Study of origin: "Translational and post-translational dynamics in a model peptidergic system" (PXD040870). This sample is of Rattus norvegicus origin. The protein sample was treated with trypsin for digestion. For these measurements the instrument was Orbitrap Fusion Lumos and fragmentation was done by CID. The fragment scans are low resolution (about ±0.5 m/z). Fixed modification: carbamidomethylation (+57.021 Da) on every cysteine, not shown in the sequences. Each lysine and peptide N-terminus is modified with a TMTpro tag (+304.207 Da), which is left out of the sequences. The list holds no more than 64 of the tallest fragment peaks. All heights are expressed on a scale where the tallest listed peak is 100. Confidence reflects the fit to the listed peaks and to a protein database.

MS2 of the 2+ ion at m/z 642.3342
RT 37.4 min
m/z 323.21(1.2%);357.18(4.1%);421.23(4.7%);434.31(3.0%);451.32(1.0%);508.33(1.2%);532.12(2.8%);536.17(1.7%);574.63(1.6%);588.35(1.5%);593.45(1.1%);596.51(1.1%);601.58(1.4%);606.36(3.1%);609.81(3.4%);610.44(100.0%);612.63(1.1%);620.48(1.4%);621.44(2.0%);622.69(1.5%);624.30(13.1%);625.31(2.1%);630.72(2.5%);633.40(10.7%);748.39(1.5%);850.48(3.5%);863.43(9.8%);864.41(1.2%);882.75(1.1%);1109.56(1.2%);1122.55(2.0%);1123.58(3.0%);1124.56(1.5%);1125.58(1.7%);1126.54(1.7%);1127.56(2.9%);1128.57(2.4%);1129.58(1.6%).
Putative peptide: ENTVDM[Oxidation]VR
Probability correct: 90%
Modified residues: oxidation on M6
Molecular formula: C46[13C]7H91N13[15N]2O19S
Precursor error: +2.1 ppm
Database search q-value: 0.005
Peak assignments:
m/z 323.21(1.2%) ?;357.18(4.1%) ?;421.23(4.7%) y3;434.31(3.0%) b1;451.32(1.0%) ?;508.33(1.2%) ?;532.12(2.8%) ?;536.17(1.7%) ?;574.63(1.6%) ?;588.35(1.5%) ?;593.45(1.1%) ?;596.51(1.1%) ?;601.58(1.4%) ?;606.36(3.1%) ?;609.81(3.4%) ?;610.44(100.0%) ?;612.63(1.1%) ?;620.48(1.4%) ?;621.44(2.0%) ?;622.69(1.5%) ?;624.30(13.1%) ?;625.31(2.1%) ?;630.72(2.5%) ?;633.40(10.7%) precursor-H2O++;748.39(1.5%) b4;850.48(3.5%) y7;863.43(9.8%) b5;864.41(1.2%) b5 M+1;882.75(1.1%) ?;1109.56(1.2%) b7;1122.55(2.0%) ?;1123.58(3.0%) ?;1124.56(1.5%) ?;1125.58(1.7%) ?;1126.54(1.7%) ?;1127.56(2.9%) ?;1128.57(2.4%) ?;1129.58(1.6%) ?.